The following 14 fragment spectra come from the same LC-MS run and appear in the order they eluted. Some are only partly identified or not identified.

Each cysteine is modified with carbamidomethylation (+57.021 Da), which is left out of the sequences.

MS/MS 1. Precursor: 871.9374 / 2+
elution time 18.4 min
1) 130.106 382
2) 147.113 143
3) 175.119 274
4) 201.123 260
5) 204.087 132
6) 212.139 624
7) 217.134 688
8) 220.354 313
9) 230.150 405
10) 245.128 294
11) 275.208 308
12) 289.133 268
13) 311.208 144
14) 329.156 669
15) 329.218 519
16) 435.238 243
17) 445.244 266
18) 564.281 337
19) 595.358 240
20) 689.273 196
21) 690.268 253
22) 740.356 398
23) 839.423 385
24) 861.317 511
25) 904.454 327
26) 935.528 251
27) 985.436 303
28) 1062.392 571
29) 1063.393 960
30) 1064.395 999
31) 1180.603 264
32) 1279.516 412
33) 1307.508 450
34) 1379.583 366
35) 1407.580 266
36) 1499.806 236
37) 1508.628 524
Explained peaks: 147.113 [y1], 275.208 [y2], 435.238 [y3], 564.281 [y4], 904.454 [y7], 740.356 [b6], 839.423 [b7]
Suggested sequence: EDIRPEVPKDECKK
Confidence in the match: good, 90%
Alternatives: -
Molecular formula: C73H123N21O26S
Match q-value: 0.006

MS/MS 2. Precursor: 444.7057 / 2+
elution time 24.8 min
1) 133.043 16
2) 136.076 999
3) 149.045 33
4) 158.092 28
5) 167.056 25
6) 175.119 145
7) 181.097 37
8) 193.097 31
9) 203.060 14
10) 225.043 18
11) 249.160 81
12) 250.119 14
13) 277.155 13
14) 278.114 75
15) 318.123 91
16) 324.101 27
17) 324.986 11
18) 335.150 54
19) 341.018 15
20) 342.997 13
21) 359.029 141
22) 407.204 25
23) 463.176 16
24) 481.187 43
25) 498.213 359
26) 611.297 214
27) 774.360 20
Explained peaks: 175.119 [y1], 335.150 [y2], 498.213 [y3], 611.297 [y4], 774.360 [y5], 278.114 [b3], 158.092 [y1-NH3], 318.123 [y2-NH3], 481.187 [y3-NH3], 250.119 [a3], 249.160 [internal YI-CO], 277.155 [internal YI], 324.101 [internal YC], 133.043 [C(cam) immonium], 136.076 [Y immonium]
Suggested sequence: GGYIYCR
Confidence in the match: firm, 99%
Alternatives: -
Molecular formula: C39H57N11O11S
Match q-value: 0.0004

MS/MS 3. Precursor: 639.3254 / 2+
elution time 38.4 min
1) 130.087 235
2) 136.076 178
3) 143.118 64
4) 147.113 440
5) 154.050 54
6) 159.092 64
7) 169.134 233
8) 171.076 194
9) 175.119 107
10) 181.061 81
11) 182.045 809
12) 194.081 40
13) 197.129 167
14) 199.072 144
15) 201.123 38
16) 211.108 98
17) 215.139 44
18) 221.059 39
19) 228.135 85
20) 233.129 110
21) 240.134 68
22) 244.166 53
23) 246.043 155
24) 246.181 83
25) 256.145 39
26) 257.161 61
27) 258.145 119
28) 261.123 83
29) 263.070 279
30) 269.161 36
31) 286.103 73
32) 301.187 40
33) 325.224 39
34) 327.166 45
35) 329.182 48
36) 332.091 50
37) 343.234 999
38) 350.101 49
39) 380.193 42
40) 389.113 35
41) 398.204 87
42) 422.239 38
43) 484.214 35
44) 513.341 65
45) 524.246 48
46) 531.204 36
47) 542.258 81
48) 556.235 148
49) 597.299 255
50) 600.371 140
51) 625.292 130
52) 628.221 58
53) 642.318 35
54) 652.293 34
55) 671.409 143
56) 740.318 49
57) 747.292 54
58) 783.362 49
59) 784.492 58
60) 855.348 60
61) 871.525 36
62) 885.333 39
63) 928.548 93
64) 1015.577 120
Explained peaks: 147.113 [y1], 246.181 [y2], 343.234 [y3], 513.341 [y5], 600.371 [y6], 671.409 [y7], 784.492 [y8], 871.525 [y9], 928.548 [y10], 1015.577 [y11], 263.070 [b2], 350.101 [b3], 130.087 [y1-NH3], 325.224 [y3-H2O], 199.072 [b2-CH4SO], 286.103 [b3-CH4SO], 332.091 [b3-H2O], 389.113 [b4-H2O], 747.292 [b8-H2O], 240.134 [internal GSL-H2O], 258.145 [internal GSL], 329.182 [internal GSLA]
Suggested sequence: DM[+15.9949]SGSLASGIPVK
Confidence in the match: firm, 99%
Alternatives: -
Molecular formula: C53H92N14O20S
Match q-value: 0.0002

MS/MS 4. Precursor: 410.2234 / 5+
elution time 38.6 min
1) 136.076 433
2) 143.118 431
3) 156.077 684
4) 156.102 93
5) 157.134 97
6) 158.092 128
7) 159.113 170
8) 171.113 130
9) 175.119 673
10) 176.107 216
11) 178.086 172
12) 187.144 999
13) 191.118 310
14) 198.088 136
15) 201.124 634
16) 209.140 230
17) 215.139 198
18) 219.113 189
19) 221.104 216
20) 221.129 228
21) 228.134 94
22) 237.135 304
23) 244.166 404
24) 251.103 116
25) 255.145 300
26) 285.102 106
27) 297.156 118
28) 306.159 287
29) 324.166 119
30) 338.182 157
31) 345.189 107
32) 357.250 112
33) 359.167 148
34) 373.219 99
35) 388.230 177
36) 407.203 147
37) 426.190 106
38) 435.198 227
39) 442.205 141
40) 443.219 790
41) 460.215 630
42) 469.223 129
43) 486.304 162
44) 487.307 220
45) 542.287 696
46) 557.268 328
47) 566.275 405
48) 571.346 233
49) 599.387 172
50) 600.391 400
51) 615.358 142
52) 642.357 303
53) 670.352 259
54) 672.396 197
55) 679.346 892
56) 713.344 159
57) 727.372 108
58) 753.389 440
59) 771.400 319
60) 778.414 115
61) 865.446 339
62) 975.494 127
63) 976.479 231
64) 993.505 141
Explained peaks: 175.119 [y1], 306.159 [y2], 443.219 [y3], 542.287 [y4], 679.346 [y5], 778.414 [y6], 865.446 [y7], 993.505 [y8], 345.189 [b3], 460.215 [b4], 557.268 [b5], 670.352 [b6], 771.400 [b7], 158.092 [y1-NH3], 426.190 [y3-NH3], 975.494 [y8-H2O], 976.479 [y8-NH3], 442.205 [b4-H2O], 753.389 [b7-H2O], 642.357 [a6], 324.166 [internal SVH], 359.167 [internal SRD]
Suggested sequence: TSRDPLTIAVQSVHVHMR
Confidence in the match: firm, 99%
Alternatives: -
Molecular formula: C87H147N29O26S
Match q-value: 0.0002

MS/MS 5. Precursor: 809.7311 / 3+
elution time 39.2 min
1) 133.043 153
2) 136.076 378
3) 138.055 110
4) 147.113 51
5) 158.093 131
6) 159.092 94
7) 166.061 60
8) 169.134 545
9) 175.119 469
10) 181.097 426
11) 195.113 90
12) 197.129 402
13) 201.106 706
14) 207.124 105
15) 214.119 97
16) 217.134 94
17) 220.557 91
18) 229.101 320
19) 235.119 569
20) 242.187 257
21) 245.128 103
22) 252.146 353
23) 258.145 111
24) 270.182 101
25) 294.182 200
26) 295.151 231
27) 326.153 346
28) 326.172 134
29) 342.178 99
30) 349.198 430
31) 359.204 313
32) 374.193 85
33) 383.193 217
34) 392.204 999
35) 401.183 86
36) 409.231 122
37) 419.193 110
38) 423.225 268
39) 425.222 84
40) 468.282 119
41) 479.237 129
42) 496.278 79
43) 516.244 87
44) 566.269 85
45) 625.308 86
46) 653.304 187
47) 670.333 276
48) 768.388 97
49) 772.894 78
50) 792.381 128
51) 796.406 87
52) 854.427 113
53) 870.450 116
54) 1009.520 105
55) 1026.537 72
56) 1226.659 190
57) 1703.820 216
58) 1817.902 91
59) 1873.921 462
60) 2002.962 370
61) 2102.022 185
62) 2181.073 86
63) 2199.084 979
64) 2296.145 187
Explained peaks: 175.119 [y1], 359.204 [y3], 870.450 [y9], 1026.537 [y11], 1226.659 [y13], 1703.820 [y17], 1873.921 [y19], 2002.962 [y20], 2102.022 [y21], 2199.084 [y22], 2296.145 [y23], 229.101 [b2], 326.153 [b3], 425.222 [b4], 158.093 [y1-NH3], 342.178 [y3-NH3], 796.406 [y8-NH3], 1009.520 [y11-NH3], 2181.073 [y22-H2O], 201.106 [a2], 214.119 [internal GVG], 258.145 [internal SLG], 270.182 [internal LGV], 294.182 [internal PPV], 326.172 [internal PVE], 383.193 [internal PVEG], 423.225 [internal PPVE], 496.278 [internal PVEGI], 133.043 [C(cam) immonium]
Suggested sequence: MPPVEGICTSESLGVGPGGSRPSR
Confidence in the match: good, 90%
Alternatives: -
Molecular formula: C100H167N31O35S2
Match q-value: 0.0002

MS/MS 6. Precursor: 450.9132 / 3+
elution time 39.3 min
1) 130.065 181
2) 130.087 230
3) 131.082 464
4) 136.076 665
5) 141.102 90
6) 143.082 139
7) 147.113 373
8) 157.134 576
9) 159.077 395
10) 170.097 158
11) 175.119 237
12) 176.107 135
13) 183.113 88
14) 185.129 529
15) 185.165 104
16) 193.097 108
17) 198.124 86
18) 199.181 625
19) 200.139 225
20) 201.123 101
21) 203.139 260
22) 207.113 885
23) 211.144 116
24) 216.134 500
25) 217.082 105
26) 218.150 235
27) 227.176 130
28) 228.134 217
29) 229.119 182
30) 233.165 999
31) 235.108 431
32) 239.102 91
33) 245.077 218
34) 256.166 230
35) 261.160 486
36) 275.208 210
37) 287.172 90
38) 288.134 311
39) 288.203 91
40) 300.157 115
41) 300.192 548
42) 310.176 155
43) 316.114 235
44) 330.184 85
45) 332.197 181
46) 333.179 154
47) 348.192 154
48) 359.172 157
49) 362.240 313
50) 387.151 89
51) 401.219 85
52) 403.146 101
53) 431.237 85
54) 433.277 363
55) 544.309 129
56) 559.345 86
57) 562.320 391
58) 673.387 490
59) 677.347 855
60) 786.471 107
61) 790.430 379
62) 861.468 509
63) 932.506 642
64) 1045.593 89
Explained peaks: 147.113 [y1], 261.160 [y2], 131.082 [y2 2+], 227.176 [b2], 861.468 [b7], 932.506 [b8], 130.087 [y1-NH3], 401.219 [y4-H2O], 199.181 [a2], 136.076 [Y immonium]
Suggested sequence: LLTLYQEATGNK
Confidence in the match: tentative, 45%
Alternatives: -

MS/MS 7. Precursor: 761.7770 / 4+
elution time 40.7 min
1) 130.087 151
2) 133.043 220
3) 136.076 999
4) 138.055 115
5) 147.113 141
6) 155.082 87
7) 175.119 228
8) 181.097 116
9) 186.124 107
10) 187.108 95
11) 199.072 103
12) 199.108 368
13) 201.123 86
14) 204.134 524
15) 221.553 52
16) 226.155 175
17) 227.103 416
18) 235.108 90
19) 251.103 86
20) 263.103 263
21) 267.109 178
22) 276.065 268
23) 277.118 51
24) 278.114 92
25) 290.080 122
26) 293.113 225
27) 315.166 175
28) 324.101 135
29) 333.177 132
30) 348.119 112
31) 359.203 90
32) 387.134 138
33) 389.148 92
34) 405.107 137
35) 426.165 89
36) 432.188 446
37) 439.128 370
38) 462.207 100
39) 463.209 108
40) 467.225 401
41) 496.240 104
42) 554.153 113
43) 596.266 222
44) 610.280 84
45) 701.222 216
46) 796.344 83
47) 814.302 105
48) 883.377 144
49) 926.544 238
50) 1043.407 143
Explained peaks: 147.113 [y1], 204.134 [y2], 333.177 [y3], 496.240 [y4], 610.280 [y5], 796.344 [y7], 883.377 [y8], 1043.407 [y9], 263.103 [b2], 426.165 [b3], 701.222 [b5], 814.302 [b6], 130.087 [y1-NH3], 186.124 [y2-H2O], 187.108 [y2-NH3], 315.166 [y3-H2O], 235.108 [a2], 387.134 [internal PEC], 389.148 [internal CDI], 405.107 [internal CED], 439.128 [internal DYC], 554.153 [internal DYCD], 133.043 [C(cam) immonium], 136.076 [Y immonium]
Suggested sequence: FDYCDIPECEDECMHCSGENYEGK
Confidence in the match: firm, 99%
Alternatives: -
Molecular formula: C123H174N32O49S5
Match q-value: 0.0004

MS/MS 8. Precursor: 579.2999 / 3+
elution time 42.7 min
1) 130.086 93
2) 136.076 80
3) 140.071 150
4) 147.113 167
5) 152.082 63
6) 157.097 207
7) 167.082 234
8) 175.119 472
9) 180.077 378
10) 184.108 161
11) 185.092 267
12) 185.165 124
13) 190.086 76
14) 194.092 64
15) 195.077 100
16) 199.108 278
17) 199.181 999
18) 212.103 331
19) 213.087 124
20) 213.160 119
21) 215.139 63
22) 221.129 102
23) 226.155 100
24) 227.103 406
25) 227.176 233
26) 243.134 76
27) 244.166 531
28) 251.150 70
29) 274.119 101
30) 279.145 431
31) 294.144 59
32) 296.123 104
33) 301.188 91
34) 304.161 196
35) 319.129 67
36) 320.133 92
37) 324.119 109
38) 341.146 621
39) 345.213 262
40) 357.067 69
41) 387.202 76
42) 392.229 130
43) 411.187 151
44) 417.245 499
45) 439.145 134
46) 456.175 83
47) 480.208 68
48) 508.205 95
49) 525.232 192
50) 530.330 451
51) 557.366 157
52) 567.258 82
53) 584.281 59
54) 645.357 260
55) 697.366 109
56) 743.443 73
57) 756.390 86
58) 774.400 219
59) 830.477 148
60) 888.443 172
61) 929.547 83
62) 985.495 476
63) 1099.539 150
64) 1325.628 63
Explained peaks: 175.119 [y1], 304.161 [y2], 417.245 [y3], 530.330 [y4], 645.357 [y5], 774.400 [y6], 888.443 [y7], 985.495 [y8], 1099.539 [y9], 1325.628 [y11], 227.176 [b2], 756.390 [y6-H2O], 199.181 [a2], 341.146 [internal PEN], 411.187 [internal PSPE], 456.175 [internal PNED], 525.232 [internal PSPEN]
Suggested sequence: IIPSPENPNEDILER
Confidence in the match: firm, 99%
Alternatives: -
Molecular formula: C75H122N20O27
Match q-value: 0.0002
Probable second peptide in the scan: QTVSWLVTPK (2+), giving 147.113 [y1], 244.166 [y2], 345.213 [y3], 557.366 [y5], 743.443 [y6], 830.477 [y7], 929.547 [y8]

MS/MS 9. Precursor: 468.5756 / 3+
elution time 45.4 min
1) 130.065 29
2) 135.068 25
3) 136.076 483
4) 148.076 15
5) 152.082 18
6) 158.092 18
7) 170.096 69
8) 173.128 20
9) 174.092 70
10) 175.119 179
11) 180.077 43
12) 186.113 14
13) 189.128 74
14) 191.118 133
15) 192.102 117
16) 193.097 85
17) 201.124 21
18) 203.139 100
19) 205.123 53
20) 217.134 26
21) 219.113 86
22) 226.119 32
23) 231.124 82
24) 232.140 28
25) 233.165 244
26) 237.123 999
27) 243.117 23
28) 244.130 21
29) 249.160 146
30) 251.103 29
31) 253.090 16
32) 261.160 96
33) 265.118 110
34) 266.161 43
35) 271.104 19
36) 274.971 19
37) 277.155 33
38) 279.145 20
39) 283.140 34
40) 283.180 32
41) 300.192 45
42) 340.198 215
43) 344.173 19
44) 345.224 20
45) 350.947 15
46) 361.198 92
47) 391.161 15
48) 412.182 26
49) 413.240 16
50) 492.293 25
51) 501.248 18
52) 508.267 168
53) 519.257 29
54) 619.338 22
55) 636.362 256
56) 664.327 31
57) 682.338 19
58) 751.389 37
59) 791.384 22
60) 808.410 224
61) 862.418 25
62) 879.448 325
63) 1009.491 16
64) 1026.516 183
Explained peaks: 175.119 [y1], 361.198 [y2], 508.267 [y3], 636.362 [y4], 751.389 [y5], 808.410 [y6], 879.448 [y7], 1026.516 [y8], 265.118 [b2], 158.092 [y1-NH3], 344.173 [y2-NH3], 619.338 [y4-NH3], 791.384 [y6-NH3], 862.418 [y7-NH3], 1009.491 [y8-NH3], 237.123 [a2], 191.118 [internal FA-CO], 219.113 [internal FA], 233.165 [internal IF-CO], 244.130 [internal DK], 249.160 [internal YI-CO], 261.160 [internal IF], 277.155 [internal YI], 391.161 [internal FAGD], 136.076 [Y immonium]
Suggested sequence: TYIFAGDKFWR
Confidence in the match: firm, 99%
Alternatives: -
Molecular formula: C69H94N16O16
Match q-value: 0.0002

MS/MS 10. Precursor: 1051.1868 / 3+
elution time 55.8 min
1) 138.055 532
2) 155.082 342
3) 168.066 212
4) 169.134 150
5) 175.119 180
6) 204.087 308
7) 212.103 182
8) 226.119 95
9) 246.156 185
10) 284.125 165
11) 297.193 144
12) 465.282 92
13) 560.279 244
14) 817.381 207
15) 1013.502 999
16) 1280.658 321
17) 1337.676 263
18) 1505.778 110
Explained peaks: 175.119 [y1], 246.156 [y2], 560.279 [y6], 817.381 [y8], 1013.502 [y10], 1280.658 [y13], 1337.676 [y14], 1505.778 [y16], 155.082 [internal GP], 212.103 [internal GGP], 226.119 [internal AGP], 284.125 [internal GPE]
Suggested sequence: EWLAAGGPEGLDGPPAAGPAGPGLPVQEGGAEAR
Confidence in the match: tentative, 60%
Alternatives: -

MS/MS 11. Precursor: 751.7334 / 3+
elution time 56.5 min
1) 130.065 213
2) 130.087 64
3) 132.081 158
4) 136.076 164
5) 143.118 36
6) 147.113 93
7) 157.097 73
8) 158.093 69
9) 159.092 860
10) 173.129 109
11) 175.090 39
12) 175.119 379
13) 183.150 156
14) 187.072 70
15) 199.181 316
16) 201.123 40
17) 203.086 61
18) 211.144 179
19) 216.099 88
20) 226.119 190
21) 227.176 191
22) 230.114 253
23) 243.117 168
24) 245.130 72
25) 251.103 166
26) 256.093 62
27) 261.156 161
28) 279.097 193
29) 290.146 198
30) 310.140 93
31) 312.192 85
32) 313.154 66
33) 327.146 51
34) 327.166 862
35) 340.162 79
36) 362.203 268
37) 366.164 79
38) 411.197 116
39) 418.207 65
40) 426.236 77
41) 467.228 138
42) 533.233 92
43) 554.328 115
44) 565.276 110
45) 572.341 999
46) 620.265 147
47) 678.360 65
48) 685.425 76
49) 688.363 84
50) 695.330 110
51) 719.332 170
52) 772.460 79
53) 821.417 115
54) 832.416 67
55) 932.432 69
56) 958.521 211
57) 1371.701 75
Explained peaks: 147.113 [y1], 261.156 [y2], 362.203 [y3], 572.341 [y5], 685.425 [y6], 772.460 [y7], 958.521 [y9], 227.176 [b2], 130.087 [y1-NH3], 554.328 [y5-H2O], 821.417 [b8-NH3], 199.181 [a2], 312.192 [internal PLT], 340.162 [internal PQN], 411.197 [internal PQNA], 426.236 [internal PLTN], 159.092 [W immonium]
Suggested sequence: LLNSPQNALGTWGESIPLTNK
Confidence in the match: good, 90%
Alternatives: -
Molecular formula: C100H161N27O32
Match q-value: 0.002

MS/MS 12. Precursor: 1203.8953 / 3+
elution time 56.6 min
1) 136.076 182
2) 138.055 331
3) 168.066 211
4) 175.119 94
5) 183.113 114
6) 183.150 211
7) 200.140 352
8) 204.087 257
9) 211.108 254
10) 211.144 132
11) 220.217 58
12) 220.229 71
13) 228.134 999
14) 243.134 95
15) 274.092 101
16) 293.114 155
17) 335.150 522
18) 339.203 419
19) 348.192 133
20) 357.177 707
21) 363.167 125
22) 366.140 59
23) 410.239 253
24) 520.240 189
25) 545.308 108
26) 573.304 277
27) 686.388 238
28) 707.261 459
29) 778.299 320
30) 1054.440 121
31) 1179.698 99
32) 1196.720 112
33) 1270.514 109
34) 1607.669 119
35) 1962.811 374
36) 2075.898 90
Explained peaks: 175.119 [y1], 335.150 [y2], 707.261 [y5], 778.299 [y6], 1054.440 [y8], 1270.514 [y10], 1962.811 [y17], 2075.898 [y18], 228.134 [b2], 357.177 [b3], 520.240 [b4], 211.108 [b2-NH3], 200.140 [a2], 183.150 [internal PI-CO], 211.144 [internal PI], 243.134 [internal LE], 293.114 [internal EY], 339.203 [internal PIQ], 348.192 [internal AYI], 363.167 [internal QAY], 410.239 [internal PIQA], 573.304 [internal PIQAY], 686.388 [internal PIQAYI], 136.076 [Y immonium]
Suggested sequence: NLEYVTEPIQAYIIPSGDAHQSEYIAPCDCR
Confidence in the match: good, 90%
Alternatives: -
Molecular formula: C157H237N41O53S2
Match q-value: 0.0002

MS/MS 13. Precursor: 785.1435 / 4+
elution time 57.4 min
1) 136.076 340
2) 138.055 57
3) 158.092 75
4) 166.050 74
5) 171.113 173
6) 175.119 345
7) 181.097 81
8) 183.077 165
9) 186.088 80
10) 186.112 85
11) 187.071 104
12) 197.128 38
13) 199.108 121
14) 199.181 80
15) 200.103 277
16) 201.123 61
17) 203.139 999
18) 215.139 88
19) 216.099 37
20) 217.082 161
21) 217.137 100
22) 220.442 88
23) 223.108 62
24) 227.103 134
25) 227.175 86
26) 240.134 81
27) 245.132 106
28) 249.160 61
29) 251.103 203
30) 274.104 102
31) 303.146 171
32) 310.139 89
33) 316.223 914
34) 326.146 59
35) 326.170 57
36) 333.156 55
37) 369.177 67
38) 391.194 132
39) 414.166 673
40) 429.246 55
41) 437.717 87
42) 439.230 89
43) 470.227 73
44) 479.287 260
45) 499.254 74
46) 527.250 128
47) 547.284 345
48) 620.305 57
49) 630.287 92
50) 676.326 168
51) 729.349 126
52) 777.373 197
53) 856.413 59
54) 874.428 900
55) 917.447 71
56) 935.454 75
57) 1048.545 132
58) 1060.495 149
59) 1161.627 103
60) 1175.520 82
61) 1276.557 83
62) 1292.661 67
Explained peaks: 175.119 [y1], 391.194 [y3], 547.284 [y5], 676.326 [y6], 777.373 [y7], 874.428 [y8], 437.717 [y8 2+], 1060.495 [y10], 1175.520 [y11], 1276.557 [y12], 200.103 [b2], 158.092 [y1-NH3], 856.413 [y8-H2O], 183.077 [b2-NH3], 326.146 [b4-H2O], 439.230 [b5-H2O], 274.104 [internal TDG], 326.170 [internal PEV], 527.250 [internal PEVSN]
Suggested sequence: AQGSLPEVSNHASILIMLTDGEPTEGVTDR
Confidence in the match: good, 90%
Alternatives: -
Molecular formula: C132H217N37O49S
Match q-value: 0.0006

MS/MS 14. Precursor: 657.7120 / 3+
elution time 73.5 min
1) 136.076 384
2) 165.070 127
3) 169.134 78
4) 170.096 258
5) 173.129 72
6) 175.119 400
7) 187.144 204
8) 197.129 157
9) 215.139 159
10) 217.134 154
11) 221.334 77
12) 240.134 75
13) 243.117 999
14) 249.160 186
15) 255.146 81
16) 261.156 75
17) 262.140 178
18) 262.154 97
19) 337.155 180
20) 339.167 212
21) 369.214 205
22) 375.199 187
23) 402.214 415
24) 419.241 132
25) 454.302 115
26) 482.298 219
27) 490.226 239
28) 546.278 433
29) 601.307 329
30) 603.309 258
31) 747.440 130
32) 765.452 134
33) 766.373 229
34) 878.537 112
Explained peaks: 261.156 [y2], 375.199 [y3], 490.226 [y4], 603.309 [y5], 766.373 [y6], 369.214 [b4], 482.298 [b5], 765.452 [b8], 878.537 [b9], 747.440 [b8-H2O], 454.302 [a5], 136.076 [Y immonium]
Suggested sequence: LPTGLPVSLLTLYLDNNK
Confidence in the match: firm, 98%
Alternatives: -
Molecular formula: C91H151N21O27
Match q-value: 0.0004

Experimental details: Sample species: Equus caballus. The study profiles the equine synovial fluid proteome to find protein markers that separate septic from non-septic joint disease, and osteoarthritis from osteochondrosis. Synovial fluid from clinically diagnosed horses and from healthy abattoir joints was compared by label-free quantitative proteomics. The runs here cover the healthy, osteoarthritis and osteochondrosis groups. Sample conditions: material: synovial fluid; health: osteoarthritis; extract: ProteoMiner low-abundance protein enrichment, on-bead tryptic digest. Proteins were cut into peptides with trypsin. For these measurements the instrument was Q Exactive.